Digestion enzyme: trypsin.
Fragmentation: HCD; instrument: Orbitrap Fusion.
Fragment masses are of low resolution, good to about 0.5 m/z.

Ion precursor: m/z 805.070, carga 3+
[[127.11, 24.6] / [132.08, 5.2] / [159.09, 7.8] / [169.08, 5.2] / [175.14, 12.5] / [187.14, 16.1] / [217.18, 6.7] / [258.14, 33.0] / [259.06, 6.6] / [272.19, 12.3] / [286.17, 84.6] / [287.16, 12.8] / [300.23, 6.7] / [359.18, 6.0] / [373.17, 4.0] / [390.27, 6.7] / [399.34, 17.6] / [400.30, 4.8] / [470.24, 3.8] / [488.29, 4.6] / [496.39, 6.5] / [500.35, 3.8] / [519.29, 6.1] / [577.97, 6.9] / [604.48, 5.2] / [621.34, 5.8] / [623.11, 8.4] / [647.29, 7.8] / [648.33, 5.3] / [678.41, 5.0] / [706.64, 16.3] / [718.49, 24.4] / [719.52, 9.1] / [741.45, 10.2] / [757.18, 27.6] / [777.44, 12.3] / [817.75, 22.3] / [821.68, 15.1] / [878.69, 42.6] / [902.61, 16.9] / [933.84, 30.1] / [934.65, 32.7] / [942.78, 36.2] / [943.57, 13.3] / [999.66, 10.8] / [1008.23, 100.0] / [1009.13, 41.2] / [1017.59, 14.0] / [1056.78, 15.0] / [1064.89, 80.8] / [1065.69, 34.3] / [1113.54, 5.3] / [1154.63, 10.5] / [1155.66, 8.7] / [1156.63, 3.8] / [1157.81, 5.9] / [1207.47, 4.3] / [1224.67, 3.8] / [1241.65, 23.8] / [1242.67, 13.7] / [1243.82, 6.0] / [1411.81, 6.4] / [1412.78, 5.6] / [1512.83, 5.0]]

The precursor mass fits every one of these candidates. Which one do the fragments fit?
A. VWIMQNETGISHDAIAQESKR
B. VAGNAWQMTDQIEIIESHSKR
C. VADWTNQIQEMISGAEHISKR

Choice A, VWIMQNETGISHDAIAQESKR. Ion matches (b and y): 23 for A, 3 for B and 6 for C.

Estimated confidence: secure, 99%
Ions assigned: {"immonium W": 159.09, "y(1)": 175.14, "a(2)": 258.14, "b(2)": 286.17, "y(3)": 390.27, "b(3)": 399.34, "b(3) M+1": 400.30, "y(4)": 519.29, "y(5)": 647.29, "y(13)^2+": 706.64, "y(6)": 718.49, "y(6) M+1": 719.52, "y(14)^2+": 757.18, "y(15)^2+": 821.68, "y(16)^2+": 878.69, "y(8)": 902.61, "y(17)^2+": 942.78, "y(18)^2+": 1008.23, "y(9)": 1017.59, "y(19)^2+": 1064.89, "y(10)": 1154.63, "y(10) M+1": 1155.66, "y(20)^2+": 1157.81, "y(11)-NH3": 1224.67, "y(11)": 1241.65, "y(11) M+1": 1242.67, "y(13)": 1411.81, "y(13) M+1": 1412.78, "y(14)": 1512.83}